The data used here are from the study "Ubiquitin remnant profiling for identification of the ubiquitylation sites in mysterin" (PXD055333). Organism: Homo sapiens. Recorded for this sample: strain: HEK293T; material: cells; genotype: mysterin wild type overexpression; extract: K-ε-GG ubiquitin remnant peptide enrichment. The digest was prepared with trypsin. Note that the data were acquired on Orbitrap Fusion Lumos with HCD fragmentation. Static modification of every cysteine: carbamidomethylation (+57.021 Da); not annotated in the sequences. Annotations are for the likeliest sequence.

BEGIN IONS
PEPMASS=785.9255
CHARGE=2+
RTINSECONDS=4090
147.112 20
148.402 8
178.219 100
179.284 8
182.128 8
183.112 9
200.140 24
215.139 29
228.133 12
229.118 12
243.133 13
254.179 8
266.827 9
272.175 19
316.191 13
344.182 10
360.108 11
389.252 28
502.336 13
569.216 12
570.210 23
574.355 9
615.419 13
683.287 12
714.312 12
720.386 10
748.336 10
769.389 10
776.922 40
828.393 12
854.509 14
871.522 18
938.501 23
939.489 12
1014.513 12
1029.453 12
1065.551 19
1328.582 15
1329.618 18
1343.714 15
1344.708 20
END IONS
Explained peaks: 147.11 is y1 +K | 389.25 is y2 +K[GG] | 502.34 is y3 +L | 615.42 is y4 +L | 871.52 is y6 +QQ | 1343.71 is y10 | 228.13 is b2 +QV | 854.51 is y6-NH3 | 569.22 is b5-H2O | 570.21 is b5-NH3 | 683.29 is b6-NH3 | 200.14 is a2 | 776.92 is parent-H2O^2 | 1344.71 is y10+i
First choice: QVEDDIQQLLK[GG]K (prob. 0.95)
Molecular formula: C67H115N19O24
Calculated monoisotopic mass: 1569.8362 Da
Precursor error: +0.1 ppm
Bonds covered: 6 of 11
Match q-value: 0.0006
Order taken from the database: Q1-V2, E3-I6